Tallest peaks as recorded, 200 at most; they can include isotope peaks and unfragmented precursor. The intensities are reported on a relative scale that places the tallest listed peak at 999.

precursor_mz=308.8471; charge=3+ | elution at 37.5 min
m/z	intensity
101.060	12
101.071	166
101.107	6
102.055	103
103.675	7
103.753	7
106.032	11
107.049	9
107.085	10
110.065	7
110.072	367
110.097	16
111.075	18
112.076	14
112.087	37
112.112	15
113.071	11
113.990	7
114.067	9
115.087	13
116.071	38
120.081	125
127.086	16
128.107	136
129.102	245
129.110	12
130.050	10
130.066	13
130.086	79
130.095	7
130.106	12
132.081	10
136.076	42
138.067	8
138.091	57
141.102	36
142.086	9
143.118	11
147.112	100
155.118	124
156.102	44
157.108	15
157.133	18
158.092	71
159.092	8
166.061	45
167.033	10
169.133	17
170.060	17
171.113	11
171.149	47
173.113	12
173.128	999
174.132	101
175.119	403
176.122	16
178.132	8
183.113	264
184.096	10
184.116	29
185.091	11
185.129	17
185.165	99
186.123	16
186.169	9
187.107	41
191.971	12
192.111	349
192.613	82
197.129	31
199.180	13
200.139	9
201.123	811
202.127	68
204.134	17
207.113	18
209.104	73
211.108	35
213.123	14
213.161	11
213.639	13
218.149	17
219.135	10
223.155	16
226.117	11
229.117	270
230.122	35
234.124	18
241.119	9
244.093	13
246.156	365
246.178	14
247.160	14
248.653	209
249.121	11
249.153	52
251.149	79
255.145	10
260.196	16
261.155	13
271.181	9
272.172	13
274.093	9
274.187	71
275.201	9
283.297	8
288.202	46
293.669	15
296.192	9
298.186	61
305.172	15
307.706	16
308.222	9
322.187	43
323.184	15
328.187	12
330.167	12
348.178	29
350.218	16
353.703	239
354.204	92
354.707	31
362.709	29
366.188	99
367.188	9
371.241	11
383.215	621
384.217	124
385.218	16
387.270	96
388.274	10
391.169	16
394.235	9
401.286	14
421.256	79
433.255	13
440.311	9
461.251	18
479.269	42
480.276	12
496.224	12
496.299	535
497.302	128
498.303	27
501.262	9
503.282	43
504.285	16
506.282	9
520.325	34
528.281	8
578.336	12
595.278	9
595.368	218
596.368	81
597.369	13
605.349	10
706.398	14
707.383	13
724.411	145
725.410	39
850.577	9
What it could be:
  TVEVIHAR: 0.99
Modified residues: none; Molecular formula: C40H69N13O12; Theoretical neutral mass: 923.5189 Da; Matched intensity: 75%; Backbone bonds with an ion: 6 of 7; Precursor neutral mass: 923.519 Da
Fragment assignments: 102.06 [E immonium] | 110.07 [H immonium] | 111.08 [H immonium 13C] | 112.09 [R-17 immonium] | 157.11 [y1-18] | 158.09 [y1-17] | 173.13 [a2] | 174.13 [a2 13C] | 175.12 [y1] | 176.12 [y1 13C] | 183.11 [b2-18] | 184.12 [b2-18 13C] | 185.17 [internal VI-28] | 186.17 [internal VI-28 13C] | 192.11 [y3^2+] | 192.61 [y3^2+ 13C] | 201.12 [b2] | 202.13 [b2 13C] | 209.10 [internal HA] | 211.11 [internal VE-18] | 213.16 [internal VI] | 223.16 [internal IH-28] | 229.12 [internal VE] | 230.12 [internal VE 13C] | 246.16 [y2] | 247.16 [y2 13C] | 248.65 [y4^2+] | 249.15 [y4^2+ 13C] | 251.15 [internal IH] | 298.19 [y5^2+] | 322.19 [internal IHA] | 328.19 [internal VEV] | 330.17 [b3] | 350.22 [internal VIH] | 353.70 [y6-18^2+] | 354.20 [y6-18^2+ 13C] | 354.71 [y6-18^2+ 13C2] | 362.71 [y6^2+] | 366.19 [y3-17] | 367.19 [y3-17 13C] | 383.22 [y3] | 384.22 [y3 13C] | 385.22 [y3 13C2] | 421.26 [internal VIHA] | 479.27 [y4-17] | 480.28 [y4-17 13C] | 496.30 [y4] | 497.30 [y4 13C] | 498.30 [y4 13C2] | 578.34 [y5-17] | 595.37 [y5] | 596.37 [y5 13C] | 597.37 [y5 13C2] | 706.40 [y6-18] | 707.38 [y6-17] | 724.41 [y6] | 725.41 [y6 13C]

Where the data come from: The analysed material came from Chlorella vulgaris. Recorded for this sample: material: whole cells; treatment: spark discharge; extract: pellet; time: directly processed. Digested with trypsin. For these measurements the instrument was Q Exactive and fragmentation was done by HCD.